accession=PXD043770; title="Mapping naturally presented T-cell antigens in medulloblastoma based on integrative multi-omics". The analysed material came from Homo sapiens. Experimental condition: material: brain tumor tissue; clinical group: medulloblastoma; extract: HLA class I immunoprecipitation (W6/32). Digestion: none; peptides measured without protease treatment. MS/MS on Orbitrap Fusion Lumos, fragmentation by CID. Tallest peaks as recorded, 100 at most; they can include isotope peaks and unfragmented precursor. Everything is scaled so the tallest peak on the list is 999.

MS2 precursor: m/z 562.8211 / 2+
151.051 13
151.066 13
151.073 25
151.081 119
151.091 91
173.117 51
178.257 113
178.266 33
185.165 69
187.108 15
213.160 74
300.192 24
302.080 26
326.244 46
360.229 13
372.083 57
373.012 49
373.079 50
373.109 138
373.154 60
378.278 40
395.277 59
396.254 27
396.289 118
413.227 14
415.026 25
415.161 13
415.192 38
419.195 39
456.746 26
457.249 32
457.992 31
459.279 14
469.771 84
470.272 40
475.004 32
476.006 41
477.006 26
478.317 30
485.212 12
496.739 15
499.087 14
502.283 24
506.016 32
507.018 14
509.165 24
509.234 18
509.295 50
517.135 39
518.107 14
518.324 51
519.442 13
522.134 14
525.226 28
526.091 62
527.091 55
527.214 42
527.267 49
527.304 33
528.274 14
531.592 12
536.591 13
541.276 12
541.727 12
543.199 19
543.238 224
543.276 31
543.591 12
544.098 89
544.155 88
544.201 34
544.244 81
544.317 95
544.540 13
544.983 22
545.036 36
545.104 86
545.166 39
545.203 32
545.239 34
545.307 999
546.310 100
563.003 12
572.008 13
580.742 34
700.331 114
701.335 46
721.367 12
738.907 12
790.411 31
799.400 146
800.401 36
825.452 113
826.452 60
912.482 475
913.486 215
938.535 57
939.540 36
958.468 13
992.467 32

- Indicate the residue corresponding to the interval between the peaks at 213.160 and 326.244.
  Peak-to-peak difference 113.084; matches leucine or isoleucine (L/I), residue mass 113.084.

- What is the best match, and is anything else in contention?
  IVLVENFYK
Confidence in the match: 99%

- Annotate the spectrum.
  a2 185.165
b2 213.160
b3 326.244
y7++ 456.746
y3 457.249
y5 700.331
y5 M+1 701.335
y6 799.400
y6 M+1 800.401
y7 912.482
y7 M+1 913.486

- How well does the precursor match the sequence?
  With a calculated m/z of 562.8211, the error comes to -0.1 ppm.